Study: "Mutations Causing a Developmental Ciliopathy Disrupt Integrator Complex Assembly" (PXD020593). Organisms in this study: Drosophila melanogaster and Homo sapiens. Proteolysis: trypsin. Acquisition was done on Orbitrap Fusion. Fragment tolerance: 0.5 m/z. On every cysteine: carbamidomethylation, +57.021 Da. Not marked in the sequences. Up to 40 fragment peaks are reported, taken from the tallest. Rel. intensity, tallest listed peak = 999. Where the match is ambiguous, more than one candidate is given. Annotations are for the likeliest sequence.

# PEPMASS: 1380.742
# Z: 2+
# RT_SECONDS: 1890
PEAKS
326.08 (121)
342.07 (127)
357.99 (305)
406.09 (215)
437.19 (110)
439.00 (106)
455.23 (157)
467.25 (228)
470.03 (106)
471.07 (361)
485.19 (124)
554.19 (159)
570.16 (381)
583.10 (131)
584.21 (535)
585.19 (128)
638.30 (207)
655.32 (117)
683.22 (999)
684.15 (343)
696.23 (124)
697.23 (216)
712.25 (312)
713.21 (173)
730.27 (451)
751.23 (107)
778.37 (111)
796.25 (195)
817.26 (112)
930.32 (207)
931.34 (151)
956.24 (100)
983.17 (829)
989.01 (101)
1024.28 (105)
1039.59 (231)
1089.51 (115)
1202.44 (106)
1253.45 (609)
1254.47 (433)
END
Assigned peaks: y3 406.09, y6 730.27, y7 817.26, y8 930.32, y11 1253.45, y17^2 983.17, y18^2 1039.59, y19^2 1089.51, b3 326.08, b4 455.23, b5 584.21, b6 683.22, b7 796.25, y6-18 712.25, b4-18 437.19, b7-18 778.37, a6 655.32, b5 iso1 585.19, b6 iso1 684.15, y8 iso1 931.34, y11 iso1 1254.47
Peptide matches:
- ILVEEVLPMIQNKPPELSPNLACR - 90%
Calculated monoisotopic mass: 2759.4714 Da
Backbone bonds with an ion: 10 of 23
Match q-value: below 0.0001
Protein match: Integrator complex subunit 10 (IntS10, Q9VZM7)
Location: 171-194
Observed mass: 2759.469 Da